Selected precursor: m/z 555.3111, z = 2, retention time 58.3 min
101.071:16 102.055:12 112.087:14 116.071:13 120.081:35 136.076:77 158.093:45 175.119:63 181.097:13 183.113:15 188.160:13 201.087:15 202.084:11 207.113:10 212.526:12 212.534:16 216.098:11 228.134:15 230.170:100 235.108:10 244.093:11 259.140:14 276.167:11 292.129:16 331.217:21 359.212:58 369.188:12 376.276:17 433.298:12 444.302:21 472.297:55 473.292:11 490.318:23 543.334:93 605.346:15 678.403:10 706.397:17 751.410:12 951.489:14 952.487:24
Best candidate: [+229.1629]-EIAYQTR - high
Formula: C46[13C]4H81N12[15N]O15 | Calculated mass: 1108.6080 Da | Precursor error: -0.3 ppm | Share of listed intensity explained: 69% | Cleavages seen: 6 of 6 | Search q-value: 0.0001 | Organism: Drosophila melanogaster
Interpreted peaks:
y1: 175.12
y2: 276.17
y6: 751.41
b1: 359.21
b2: 472.30
b3: 543.33
b4: 706.40
y1-NH3: 158.09
y2-NH3: 259.14
a1: 331.22
a2: 444.30
a4: 678.40
int(AY-CO): 207.11
int(AY): 235.11
int(YQ): 292.13
imm Q: 101.07
imm E: 102.06
imm R-NH3: 112.09
imm Y: 136.08
cleaved tag: 230.17

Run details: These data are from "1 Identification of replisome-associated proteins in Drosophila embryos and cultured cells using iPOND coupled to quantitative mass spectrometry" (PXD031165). Source species: Drosophila melanogaster. Sample details: material: whole embryos; time: 3-5 h after egg laying (post-MZT); extract: iPOND streptavidin pull-down of EdU-labelled nascent chromatin; multiplexed conditions: EdU pulse and thymidine chase replicates. The proteins were cleaved with trypsin. The data were collected using HCD fragmentation.